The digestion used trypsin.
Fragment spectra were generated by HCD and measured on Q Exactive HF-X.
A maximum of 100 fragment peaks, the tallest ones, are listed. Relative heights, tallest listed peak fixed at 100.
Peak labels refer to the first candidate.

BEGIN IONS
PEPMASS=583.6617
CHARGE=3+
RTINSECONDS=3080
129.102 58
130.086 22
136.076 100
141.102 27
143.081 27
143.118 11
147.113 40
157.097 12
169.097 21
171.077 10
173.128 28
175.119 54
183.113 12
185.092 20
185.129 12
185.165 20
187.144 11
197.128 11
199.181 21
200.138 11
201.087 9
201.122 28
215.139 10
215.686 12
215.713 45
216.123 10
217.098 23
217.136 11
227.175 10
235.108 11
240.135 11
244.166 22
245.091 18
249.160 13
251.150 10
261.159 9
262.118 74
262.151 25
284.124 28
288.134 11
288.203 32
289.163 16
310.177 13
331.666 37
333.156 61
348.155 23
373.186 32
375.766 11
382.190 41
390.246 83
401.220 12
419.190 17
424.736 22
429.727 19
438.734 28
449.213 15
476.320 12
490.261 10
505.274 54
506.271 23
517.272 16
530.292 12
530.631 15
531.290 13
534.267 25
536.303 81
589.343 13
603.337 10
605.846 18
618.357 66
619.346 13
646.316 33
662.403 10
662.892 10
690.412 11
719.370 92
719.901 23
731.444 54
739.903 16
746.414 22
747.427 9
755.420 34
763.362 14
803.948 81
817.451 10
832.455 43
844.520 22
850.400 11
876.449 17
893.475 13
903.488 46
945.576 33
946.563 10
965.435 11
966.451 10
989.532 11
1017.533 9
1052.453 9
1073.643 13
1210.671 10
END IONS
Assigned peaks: y1 +K 147.113, y3 +SR 390.246, y4 +D 505.274, y5 +I 618.357, y6 +L 731.444, y7 +L 844.520, y8 +T 945.576, y9 +Q 1073.643, y10 +H 1210.671, y10^2+ 605.846, y11^2+ +L 662.403, y12^2+ +D 719.901, y13^2+ +A 755.420, y14^2+ +P 803.948, y14^3+ 536.303, b2 +AA 143.081, b3 +P 240.135, y1-H2O 129.102, y1-NH3 130.086, y13-H2O^2+ 746.414, internal PAD 284.124, internal PADLH 534.267
Possible sequences:
1. AAPADLHQTLLIDSRK: 99%
Mods: none
Formula: C76H129N23O24
Monoisotopic mass: 1747.9581 Da
Precursor mass error: +3.0 ppm
Explained intensity: 33%
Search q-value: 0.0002
Order not fixed by the main ion series: S14-R15